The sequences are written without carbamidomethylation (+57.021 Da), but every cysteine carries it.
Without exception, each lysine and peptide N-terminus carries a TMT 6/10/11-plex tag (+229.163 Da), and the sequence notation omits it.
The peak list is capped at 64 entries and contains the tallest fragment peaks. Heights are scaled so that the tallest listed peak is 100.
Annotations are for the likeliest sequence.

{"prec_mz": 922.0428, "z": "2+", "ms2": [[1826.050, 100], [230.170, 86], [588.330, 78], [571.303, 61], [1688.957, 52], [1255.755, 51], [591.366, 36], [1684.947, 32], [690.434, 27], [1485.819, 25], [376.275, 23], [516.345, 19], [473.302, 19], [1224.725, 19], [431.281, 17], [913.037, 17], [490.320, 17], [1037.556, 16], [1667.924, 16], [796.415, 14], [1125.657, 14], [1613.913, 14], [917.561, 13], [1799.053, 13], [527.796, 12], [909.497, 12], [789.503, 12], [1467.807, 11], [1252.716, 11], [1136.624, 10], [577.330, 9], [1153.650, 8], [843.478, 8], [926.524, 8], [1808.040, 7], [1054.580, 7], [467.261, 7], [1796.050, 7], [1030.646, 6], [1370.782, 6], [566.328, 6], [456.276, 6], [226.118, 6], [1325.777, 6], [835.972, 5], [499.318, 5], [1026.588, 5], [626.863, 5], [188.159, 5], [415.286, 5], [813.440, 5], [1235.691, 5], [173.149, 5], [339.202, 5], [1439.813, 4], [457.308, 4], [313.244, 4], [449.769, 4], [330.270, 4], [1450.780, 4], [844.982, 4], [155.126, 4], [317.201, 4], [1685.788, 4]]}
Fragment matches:
- y1, 376.28
- y2, 490.32
- y3, 591.37
- y4, 690.43
- y5, 789.50
- y6, 917.56
- y7, 1030.65
- y9, 1255.76
- y10, 1370.78
- b1, 317.20
- b2, 473.30
- b3, 588.33
- b5, 813.44
- b6, 926.52
- b7, 1054.58
- b7++, 527.80
- b8, 1153.65
- b8++, 577.33
- b9, 1252.72
- b9++, 626.86
- b11, 1467.81
- b2-NH3, 456.28
- b3-NH3, 571.30
- b5-NH3, 796.42
- b6-NH3, 909.50
- b7-NH3, 1037.56
- b8-NH3, 1136.62
- b9-NH3, 1235.69
- b11-NH3, 1450.78
- a7, 1026.59
- a8, 1125.66
- a9, 1224.73
- a11, 1439.81
- precursor-H2O++, 913.04
- PQ internal, 226.12
- PQL internal, 339.20
- PQLQ internal, 467.26
- PQLQV internal, 566.33
- tag ion, 230.17
Interpretation: SRDPQLQVVTNK - high
Cleavages seen: 10 of 11
Precursor neutral mass: 1842.071 Da
Order not shown by the fragments: P4-Q5

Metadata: Proteins were proteolysed with trypsin. Measurements were performed with Orbitrap Fusion Lumos as the instrument.